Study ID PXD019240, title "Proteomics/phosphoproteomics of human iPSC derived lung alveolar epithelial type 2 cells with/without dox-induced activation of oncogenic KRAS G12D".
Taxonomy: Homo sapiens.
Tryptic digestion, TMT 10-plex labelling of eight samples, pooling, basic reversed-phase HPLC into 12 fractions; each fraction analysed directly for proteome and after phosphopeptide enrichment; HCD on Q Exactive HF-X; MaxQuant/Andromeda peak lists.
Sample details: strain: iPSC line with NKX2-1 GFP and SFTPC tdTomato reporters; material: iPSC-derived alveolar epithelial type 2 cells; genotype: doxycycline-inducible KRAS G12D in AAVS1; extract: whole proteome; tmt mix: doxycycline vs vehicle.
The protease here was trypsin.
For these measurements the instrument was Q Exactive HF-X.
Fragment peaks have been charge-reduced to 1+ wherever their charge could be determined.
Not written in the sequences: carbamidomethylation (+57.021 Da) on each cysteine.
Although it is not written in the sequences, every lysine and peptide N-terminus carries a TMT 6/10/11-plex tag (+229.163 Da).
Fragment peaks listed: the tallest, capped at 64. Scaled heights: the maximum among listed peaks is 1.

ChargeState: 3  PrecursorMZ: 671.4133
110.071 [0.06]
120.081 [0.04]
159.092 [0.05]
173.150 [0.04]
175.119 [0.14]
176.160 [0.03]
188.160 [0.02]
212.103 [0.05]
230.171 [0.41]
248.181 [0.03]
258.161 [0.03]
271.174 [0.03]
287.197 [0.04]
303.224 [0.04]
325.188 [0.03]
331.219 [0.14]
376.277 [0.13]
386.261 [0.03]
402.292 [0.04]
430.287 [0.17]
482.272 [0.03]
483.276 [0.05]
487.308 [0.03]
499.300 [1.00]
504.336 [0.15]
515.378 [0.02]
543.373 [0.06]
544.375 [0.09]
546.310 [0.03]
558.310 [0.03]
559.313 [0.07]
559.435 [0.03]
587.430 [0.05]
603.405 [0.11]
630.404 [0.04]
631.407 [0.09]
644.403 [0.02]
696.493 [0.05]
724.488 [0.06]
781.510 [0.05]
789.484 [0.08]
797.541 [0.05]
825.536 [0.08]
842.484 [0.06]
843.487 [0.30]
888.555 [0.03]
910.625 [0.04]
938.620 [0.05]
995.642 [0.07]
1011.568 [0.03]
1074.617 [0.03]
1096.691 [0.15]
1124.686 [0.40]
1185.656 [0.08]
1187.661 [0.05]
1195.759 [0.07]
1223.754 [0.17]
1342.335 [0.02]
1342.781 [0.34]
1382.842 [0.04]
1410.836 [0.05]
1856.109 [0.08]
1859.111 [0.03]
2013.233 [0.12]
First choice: KHTLGEVWVQK - 0.99
Molecular formula: C85[13C]12H157N20[15N]3O22; Monoisotopic mass: 2011.2187 Da; Matched intensity: 39%; Protein: 60S ribosomal export protein NMD3 (NMD3, Q96D46); Position in protein: 339-349; Observed mass: 2011.218 Da; Residues the ladder does not order: none
Peak annotations: y_1 (376.277), y_2 (504.336), y_3 (603.405), y_4 (789.484), y_5 (888.555), y_7 (1074.617), b_1 (587.430), b_2 (724.488), b_3 (825.536), b_4 (938.620), b_5 (995.642), b_6 (1124.686), b_7 (1223.754), y_2-NH3 (487.308), a_1 (559.435), a_2 (696.493), a_3 (797.541), a_4 (910.625), a_6 (1096.691), a_7 (1195.759), immonium H (110.071), immonium W (159.092), tag ion (230.171)